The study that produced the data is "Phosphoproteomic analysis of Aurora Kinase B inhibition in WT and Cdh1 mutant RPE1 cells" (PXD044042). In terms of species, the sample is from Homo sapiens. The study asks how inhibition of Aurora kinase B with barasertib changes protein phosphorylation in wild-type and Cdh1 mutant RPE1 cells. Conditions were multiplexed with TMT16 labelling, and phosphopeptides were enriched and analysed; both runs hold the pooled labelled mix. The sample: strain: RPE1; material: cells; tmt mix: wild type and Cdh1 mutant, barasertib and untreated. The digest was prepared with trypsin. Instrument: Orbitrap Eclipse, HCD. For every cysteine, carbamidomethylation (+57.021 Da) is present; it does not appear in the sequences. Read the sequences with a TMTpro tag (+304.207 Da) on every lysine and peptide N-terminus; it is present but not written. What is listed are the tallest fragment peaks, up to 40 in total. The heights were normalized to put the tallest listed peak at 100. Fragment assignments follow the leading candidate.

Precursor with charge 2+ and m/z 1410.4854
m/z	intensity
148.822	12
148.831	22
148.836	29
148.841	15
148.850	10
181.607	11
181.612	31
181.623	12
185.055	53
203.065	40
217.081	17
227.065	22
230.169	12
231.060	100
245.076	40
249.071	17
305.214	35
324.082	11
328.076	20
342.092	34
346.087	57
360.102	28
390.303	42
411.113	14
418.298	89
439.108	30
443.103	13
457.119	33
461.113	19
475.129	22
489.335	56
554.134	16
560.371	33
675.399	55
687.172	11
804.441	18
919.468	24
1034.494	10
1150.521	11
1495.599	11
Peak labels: [(249.071, "y2 +DD"), (418.298, "b1 +L"), (489.335, "b2 +A"), (560.371, "b3 +A"), (675.399, "b4 +D"), (804.441, "b5 +E"), (919.468, "b6 +D"), (1034.494, "b7 +D"), (231.060, "y2-H2O"), (346.087, "y3-H2O"), (461.113, "y4-H2O"), (390.303, "a1"), (217.081, "int DE-CO"), (227.065, "int DE-H2O"), (245.076, "int DE"), (342.092, "int DED-H2O"), (360.102, "int DED"), (475.129, "int DEDD"), (305.214, "intact tag")]
Peptide call: LAADEDDDDDDEEDDDEDDDDD (probable)
Modified residues: only the fixed ones
Error: +2.0 ppm
Explained intensity: 63%
From protein: Nucleophosmin (NPM1, P06748)
Cleavage: one end was not made by the enzyme
Order taken from the database: D8-D20